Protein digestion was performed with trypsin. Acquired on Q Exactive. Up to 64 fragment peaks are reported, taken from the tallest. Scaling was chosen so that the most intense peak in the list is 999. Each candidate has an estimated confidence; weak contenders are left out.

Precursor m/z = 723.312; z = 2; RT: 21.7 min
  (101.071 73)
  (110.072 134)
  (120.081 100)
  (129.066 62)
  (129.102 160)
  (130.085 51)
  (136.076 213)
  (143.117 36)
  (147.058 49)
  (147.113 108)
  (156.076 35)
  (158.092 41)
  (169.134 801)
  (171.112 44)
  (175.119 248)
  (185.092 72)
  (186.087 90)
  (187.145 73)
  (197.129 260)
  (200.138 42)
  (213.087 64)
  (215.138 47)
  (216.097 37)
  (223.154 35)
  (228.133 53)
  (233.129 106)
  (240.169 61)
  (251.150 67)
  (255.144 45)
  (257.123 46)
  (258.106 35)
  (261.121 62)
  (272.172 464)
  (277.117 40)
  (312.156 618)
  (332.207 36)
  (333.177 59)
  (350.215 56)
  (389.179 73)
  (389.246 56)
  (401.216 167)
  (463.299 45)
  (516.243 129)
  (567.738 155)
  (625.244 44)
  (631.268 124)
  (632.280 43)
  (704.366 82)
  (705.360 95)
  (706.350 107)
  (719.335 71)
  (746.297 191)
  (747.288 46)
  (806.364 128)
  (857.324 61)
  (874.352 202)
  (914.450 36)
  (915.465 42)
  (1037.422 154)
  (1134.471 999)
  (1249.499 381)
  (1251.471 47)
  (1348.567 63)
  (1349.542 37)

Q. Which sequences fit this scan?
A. PVDPYQDDDEPR
Est. probability: 99%
Not ruled out: none close

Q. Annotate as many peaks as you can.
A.
mz,ion
101.071,immonium Q
136.076,immonium Y
158.092,y1-17
169.134,a2
175.119,y1
185.092,internal DP-28
197.129,b2
213.087,internal DP
233.129,internal PY-28
255.144,y2-17
261.121,internal PY
272.172,y2
312.156,b3
401.216,y3
516.243,y4
567.738,y9^2+
631.268,y5
746.297,y6
857.324,y7-17
874.352,y7
1037.422,y8
1134.471,y9
1249.499,y10
1348.567,y11

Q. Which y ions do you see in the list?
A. y1, y2, y3, y4, y5, y6, y7, y8, y9, y10 and y11.

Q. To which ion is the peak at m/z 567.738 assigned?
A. The ion y9^2+ accounts for m/z 567.738: the last 9 residues (PYQDDDEPR), charge 2+.

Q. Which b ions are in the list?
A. b2 and b3.